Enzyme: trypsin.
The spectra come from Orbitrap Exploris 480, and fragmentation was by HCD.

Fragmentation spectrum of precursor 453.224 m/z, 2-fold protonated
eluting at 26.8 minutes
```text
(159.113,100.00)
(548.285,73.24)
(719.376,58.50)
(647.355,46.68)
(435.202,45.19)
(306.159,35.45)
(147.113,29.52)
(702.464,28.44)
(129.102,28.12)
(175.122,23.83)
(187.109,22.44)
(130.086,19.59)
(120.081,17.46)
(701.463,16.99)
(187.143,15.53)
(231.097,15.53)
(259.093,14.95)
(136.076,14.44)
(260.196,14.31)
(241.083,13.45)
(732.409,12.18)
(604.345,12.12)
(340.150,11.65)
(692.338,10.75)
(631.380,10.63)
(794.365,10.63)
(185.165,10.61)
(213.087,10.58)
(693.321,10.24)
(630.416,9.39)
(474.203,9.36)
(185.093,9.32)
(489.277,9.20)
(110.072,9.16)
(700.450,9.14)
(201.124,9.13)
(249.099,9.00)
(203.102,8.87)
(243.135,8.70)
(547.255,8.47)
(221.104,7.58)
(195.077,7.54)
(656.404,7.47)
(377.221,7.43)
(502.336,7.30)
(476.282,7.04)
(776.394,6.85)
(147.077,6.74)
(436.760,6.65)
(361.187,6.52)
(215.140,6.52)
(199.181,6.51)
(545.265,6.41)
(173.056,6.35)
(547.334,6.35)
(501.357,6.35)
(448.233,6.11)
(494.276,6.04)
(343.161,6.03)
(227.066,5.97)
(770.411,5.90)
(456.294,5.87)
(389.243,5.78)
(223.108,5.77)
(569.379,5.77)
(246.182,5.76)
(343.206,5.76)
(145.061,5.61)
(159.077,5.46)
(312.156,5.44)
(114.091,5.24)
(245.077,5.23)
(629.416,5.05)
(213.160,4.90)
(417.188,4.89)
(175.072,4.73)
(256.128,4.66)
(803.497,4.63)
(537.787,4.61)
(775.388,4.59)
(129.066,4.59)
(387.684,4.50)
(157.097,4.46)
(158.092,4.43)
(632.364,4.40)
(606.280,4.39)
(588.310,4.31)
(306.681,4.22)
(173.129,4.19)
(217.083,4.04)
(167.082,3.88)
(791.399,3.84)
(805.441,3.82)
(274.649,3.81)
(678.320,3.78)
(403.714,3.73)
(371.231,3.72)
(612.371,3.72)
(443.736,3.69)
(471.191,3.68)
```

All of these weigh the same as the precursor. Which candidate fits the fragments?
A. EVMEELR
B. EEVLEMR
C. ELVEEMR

Selected: B, EEVLEMR.

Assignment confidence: 99%
Peak labels:
ion	m/z
y1	175.12
y2	306.16
y3	435.20
y4	548.29
y4²⁺	274.65
y5	647.36
y6	776.39
b2	259.09
y1-NH3	158.09
y3-H2O	417.19
b2-H2O	241.08
b3-H2O	340.15
a2	231.10